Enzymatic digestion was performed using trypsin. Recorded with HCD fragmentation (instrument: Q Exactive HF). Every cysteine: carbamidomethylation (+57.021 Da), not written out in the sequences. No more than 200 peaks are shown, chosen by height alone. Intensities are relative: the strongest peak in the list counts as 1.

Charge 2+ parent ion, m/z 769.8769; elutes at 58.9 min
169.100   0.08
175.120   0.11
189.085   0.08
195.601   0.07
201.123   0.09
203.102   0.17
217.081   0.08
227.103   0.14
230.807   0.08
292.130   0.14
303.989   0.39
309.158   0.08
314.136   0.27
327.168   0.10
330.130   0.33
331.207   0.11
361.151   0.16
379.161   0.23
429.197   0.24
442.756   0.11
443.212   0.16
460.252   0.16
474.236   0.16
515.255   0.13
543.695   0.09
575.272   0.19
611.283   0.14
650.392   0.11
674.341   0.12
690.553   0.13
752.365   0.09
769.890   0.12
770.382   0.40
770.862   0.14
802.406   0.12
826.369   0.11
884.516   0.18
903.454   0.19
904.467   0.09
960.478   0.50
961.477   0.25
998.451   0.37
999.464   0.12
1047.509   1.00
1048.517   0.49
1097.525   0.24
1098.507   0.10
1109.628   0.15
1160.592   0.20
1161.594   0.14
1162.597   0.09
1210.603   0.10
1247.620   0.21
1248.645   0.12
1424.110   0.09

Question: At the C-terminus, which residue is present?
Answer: Arginine [R].

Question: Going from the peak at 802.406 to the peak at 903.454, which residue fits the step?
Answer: With a residue mass of 101.048, threonine (T) matches the gap of 101.048.

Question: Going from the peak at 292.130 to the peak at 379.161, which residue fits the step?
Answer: With a residue mass of 87.032, serine (S) matches the gap of 87.031.

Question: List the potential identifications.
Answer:
1. SGFSLSGTQVDEGVR - high

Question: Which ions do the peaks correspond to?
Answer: 175.120 y1 +R, 331.207 y3 +GV, 460.252 y4 +E, 575.272 y5 +D, 674.341 y6 +V, 802.406 y7 +Q, 903.454 y8 +T, 960.478 y9 +G, 1047.509 y10 +S, 1160.592 y11 +L, 1247.620 y12 +S, 292.130 b3 +SGF, 379.161 b4 +S, 515.255 y10-H2O++, 361.151 b4-H2O, 474.236 b5-H2O, 201.123 internal SL, 961.477 y9 isotope, 1048.517 y10 isotope, 1161.594 y11 isotope, 1162.597 y11 2nd isotope

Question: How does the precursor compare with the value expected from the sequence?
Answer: The calculated value is m/z 769.8759, and the resulting error is +1.3 ppm.

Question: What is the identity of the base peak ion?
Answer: m/z 1047.509 is y10: the last 10 residues (SGTQVDEGVR), charge 1+.

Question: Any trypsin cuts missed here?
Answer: Zero missed sites.

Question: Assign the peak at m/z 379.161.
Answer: Assignment for m/z 379.161: b4, i.e. the first 4 residues (SGFS), charge 1+.